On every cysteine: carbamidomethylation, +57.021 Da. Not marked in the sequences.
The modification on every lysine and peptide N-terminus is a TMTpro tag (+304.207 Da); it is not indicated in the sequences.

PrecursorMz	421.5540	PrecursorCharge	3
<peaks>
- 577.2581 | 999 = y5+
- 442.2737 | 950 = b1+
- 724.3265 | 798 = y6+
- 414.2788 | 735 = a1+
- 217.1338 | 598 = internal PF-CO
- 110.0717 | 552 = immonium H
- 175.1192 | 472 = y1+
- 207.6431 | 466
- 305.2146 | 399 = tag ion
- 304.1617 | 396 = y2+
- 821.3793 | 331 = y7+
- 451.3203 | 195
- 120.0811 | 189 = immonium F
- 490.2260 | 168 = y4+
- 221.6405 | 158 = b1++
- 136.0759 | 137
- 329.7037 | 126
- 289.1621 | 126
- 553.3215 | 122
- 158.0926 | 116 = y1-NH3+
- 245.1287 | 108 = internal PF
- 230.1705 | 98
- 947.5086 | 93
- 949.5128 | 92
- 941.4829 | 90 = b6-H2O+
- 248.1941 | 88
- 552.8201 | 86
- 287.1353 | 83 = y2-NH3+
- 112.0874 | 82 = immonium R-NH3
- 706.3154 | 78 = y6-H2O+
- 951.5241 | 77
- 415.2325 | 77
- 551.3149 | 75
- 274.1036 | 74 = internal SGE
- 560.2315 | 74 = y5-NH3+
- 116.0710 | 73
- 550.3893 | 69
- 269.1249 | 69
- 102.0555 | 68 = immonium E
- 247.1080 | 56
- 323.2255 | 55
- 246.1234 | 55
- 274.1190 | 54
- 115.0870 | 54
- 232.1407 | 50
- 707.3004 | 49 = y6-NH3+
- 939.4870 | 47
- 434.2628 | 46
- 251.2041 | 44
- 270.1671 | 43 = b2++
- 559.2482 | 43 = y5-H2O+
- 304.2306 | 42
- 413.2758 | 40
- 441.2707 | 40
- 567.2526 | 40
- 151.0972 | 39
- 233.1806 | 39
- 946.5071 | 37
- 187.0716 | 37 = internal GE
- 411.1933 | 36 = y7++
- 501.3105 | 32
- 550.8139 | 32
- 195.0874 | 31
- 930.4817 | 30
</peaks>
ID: HPFSGEER [99%]
PTMs: only the fixed ones
Molecular formula: C49[13C]7H84N14[15N]2O17
Bonds covered: 6 of 7
Precursor neutral mass: 1261.640 Da
Order not fixed by the main ion series: G5-E6

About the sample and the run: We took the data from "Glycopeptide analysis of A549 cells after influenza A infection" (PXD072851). Host proteins cross-linked to influenza A haemagglutinin were knocked down by siRNA in A549 cells, and the effect on the host proteome and on haemagglutinin glycosylation after infection was measured. Full proteome and glycopeptide-enriched samples were TMT-labelled, pooled and pre-fractionated before LC-MS/MS; these runs are full-proteome fractions of one TMT set. Recorded for this sample: organism: Homo sapiens; influenza A virus; strain: A549; material: cells; fraction: F14. Digested with trypsin. Note that fragmentation was by HCD.